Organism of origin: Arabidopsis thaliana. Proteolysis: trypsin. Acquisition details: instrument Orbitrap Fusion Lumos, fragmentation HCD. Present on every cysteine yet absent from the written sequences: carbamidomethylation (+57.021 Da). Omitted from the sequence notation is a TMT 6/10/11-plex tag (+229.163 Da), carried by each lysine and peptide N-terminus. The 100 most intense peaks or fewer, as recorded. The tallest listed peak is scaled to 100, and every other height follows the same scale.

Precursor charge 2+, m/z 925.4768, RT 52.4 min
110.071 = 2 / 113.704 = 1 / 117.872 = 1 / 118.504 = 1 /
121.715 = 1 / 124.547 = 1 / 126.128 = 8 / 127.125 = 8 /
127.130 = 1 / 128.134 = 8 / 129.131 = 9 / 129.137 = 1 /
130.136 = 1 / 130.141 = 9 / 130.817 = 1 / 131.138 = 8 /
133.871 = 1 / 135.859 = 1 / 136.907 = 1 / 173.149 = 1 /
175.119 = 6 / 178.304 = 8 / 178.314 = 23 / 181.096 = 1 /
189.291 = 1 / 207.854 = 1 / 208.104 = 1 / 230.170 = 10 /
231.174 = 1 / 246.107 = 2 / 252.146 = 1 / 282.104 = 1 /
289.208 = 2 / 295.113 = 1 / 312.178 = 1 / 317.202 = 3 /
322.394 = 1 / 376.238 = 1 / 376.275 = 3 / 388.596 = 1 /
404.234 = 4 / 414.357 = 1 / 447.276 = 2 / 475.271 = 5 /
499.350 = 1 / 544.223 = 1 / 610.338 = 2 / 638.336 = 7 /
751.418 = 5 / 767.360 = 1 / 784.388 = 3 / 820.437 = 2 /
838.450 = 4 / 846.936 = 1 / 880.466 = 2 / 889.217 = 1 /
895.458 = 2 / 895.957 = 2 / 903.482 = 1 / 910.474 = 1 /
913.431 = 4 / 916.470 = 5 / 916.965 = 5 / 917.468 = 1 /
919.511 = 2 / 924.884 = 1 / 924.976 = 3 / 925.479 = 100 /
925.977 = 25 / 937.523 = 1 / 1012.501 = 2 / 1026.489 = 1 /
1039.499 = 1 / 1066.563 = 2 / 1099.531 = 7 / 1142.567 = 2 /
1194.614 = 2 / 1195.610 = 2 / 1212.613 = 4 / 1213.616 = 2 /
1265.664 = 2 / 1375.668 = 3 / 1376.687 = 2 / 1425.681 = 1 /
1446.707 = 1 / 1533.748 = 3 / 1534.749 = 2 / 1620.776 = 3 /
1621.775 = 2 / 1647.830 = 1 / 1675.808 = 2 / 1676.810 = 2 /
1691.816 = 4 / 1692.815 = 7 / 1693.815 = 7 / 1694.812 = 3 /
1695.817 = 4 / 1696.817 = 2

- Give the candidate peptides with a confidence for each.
  SSAYLSVEQACIHR
Chance of being right: 0.99
Other possibilities: none found

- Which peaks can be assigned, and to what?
  y1 175.119, y2 312.178, y6 784.388, y7 913.431, y8 1012.501, y9 1099.531, y10 1212.613, y11 1375.668, y12 1446.707, y13 1533.748, b1 317.202, b2 404.234, b3 475.271, b4 638.336, b5 751.418, b6 838.450, b7 937.523, b8 1066.563, b9 1194.614, b10 1265.664, b11 1425.681, y6-NH3 767.360, b6-H2O 820.437, b7-H2O 919.511, a1 289.208, a2 376.238, a3 447.276, a4 610.338, parent-H2O^2 916.470, parent^2 925.479, H immonium 110.071, cleaved tag 230.170, tag reporter 126.128, tag reporter 127.125, tag reporter 127.130, tag reporter 128.134, tag reporter 129.131, tag reporter 129.137, tag reporter 130.136, tag reporter 130.141, tag reporter 131.138, cleaved tag 13C 231.174, parent-H2O^2 13C 916.965, parent-H2O^2 13C2 917.468, parent^2 13C 925.977, b9 13C 1195.610, y10 13C 1213.616, y13 13C 1534.749

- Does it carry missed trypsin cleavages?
  Missed cleavages: none.